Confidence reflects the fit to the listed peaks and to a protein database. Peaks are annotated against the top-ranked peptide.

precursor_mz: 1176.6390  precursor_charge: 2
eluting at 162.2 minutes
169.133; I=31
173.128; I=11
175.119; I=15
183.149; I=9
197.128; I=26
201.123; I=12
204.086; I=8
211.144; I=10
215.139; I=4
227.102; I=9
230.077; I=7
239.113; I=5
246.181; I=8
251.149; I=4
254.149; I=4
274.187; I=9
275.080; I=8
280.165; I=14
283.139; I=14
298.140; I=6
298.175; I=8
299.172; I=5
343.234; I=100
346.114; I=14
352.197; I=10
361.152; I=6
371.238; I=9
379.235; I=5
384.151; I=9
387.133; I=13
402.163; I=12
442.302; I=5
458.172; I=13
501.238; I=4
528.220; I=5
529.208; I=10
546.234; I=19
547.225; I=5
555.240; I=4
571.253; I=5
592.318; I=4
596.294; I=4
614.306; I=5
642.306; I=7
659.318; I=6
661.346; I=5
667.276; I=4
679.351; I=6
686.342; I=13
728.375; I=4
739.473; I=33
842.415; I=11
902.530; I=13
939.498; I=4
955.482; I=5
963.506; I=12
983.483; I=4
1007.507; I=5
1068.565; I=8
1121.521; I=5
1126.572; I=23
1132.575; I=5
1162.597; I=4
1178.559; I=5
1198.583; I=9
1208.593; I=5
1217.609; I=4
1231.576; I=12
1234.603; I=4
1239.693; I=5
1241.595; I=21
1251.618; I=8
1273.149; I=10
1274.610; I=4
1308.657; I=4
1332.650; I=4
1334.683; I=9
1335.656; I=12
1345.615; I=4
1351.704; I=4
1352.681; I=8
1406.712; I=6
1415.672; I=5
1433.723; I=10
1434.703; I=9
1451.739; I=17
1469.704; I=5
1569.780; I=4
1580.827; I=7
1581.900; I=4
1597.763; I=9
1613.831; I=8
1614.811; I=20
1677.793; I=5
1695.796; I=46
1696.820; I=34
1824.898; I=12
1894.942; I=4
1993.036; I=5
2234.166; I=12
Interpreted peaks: 246.18 is y2+ | 343.23 is y3+ | 442.30 is y4+ | 739.47 is y7+ | 902.53 is y8+ | 201.12 is b2+ | 361.15 is b3+ | 546.23 is b5+ | 659.32 is b6+ | 1613.83 is b14+ | 458.17 is b4-NH3+ | 528.22 is b5-H2O+ | 529.21 is b5-NH3+ | 1433.72 is b13-NH3+ | 1993.04 is b18-NH3+ | 173.13 is a2+ | 280.17 is int. PLS-H2O | 298.18 is int. PLS | 299.17 is int. NAL | 352.20 is int. LHT
Peptide call: SLC(cam)NALLNNLHTVYPLSVPVK (confident, 99%)
Modified residues: carbamidomethylation on C3 | Elemental formula: C106H174N28O30S | Calculated monoisotopic mass: 2351.2671 Da | Bonds covered: 9 of 20 | Observed mass: 2351.263 Da | Order not fixed by the main ion series: S1-L2, N4-A5, L7-V13, P15-S17, V20-K21
Probably co-isolated: DNNDAEPEEVDYSFMNLPVR, charge 2, m/z 1177.52; its peaks: 175.12 is y1+ | 230.08 is b2+ | 274.19 is y2+ | 371.24 is y3+ | 963.51 is y8+ | 1126.57 is y9+ | 1241.60 is y10+ | 1469.70 is y12+ | 1695.80 is y14+

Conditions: organism=Schistosoma mansoni. Sample conditions: material: male posterior third (back end); time: adult, 45 days after mouse infection; sex: male. Protein digestion was performed with trypsin.